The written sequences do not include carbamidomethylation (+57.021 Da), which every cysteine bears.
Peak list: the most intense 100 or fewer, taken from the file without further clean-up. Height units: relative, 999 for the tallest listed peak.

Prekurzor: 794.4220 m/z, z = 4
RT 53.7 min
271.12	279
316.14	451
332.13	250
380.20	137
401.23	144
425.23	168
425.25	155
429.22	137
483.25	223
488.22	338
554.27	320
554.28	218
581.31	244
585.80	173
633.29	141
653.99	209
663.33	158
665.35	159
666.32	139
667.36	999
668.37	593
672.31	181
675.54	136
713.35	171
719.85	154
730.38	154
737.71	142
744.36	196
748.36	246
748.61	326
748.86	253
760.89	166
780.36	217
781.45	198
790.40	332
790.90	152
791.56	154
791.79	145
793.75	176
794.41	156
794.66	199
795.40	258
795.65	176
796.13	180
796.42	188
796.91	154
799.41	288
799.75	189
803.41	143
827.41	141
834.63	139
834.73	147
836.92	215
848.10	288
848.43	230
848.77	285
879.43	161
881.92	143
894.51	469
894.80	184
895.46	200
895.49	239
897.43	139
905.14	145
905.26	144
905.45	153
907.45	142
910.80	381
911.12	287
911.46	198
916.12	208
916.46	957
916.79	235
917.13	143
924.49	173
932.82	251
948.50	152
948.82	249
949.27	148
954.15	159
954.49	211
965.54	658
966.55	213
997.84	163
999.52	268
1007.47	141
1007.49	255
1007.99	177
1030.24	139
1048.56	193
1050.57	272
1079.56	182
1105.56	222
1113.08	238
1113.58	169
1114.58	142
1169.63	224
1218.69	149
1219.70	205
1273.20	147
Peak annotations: 425.23 y3 +HLR | 554.27 y4 +E | 667.36 y5 +I | 894.51 y7 +NL | 965.54 y8 +A | 1218.69 y11 +GPV | 1048.56 y19++ | 1113.08 y20++ +E | 1169.63 y21++ +L | 916.46 y25+++ | 316.14 b3 +LAM | 429.22 b4 +I | 633.29 b6 +GM[Oxidation] | 1079.56 b10 | 879.43 b16++ | 1007.49 b19++ +AQG | 1105.56 b21++ +PV | 271.12 y2-NH3 | 780.36 b7 or y6 | 966.55 y8 isotope
Hits:
* LAMIGM[Oxidation]FGLEVQNHVTAQGPVANLIEHLR (65%)
* LAM[Oxidation]IGMFGLEVQNHVTAQGPVANLIEHLR (35%)

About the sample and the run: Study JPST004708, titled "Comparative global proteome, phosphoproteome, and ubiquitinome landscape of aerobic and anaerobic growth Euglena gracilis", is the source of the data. Taxonomy: Euglena gracilis. The sample: strain: NIES-48; material: cells; treatment: aerobic; medium: nitrogen-free modified Cramer-Myers medium pH 3.5; extract: K-epsilon-GG ubiquitin remnant peptide enrichment; method: timsTOF HT, 60 min gradient, DDA. The peptides come from proteins digested with trypsin. Low-resolution MS/MS; allow 0.5 m/z on fragment masses.